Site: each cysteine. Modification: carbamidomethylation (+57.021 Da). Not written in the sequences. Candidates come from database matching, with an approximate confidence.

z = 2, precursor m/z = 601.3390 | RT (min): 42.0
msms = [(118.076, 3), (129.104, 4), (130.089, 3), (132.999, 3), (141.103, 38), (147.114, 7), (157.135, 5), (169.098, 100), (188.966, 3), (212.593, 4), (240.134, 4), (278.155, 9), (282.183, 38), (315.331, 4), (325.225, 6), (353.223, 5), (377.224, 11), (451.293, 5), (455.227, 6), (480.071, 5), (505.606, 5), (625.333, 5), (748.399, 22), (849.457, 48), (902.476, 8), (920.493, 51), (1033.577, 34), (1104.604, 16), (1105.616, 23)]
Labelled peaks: y_1-H2O at 129.10, y_1-NH3 at 130.09, a_2 at 141.10, y_1 at 147.11, b_2 at 169.10, y_2 at 278.16, b_3 at 282.18, a_4 at 325.23, b_4 at 353.22, y_3 at 377.22, b_7 at 625.33, y_8 at 849.46, y_9-H2O at 902.48, y_9 at 920.49, y_10 at 1033.58
What it could be:
1. PALATGNTVVMK (99%)
Formula: C52H92N14O16S; Calculated mass: 1200.6536 Da; Precursor error: +8.2 ppm; Protein: Aldehyde dehydrogenase X, mitochondrial (ALDH1B1, P30837); Residues: 198-209; Protein's organism: Homo sapiens

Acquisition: Organism(s): Homo sapiens. The data were collected using HCD fragmentation.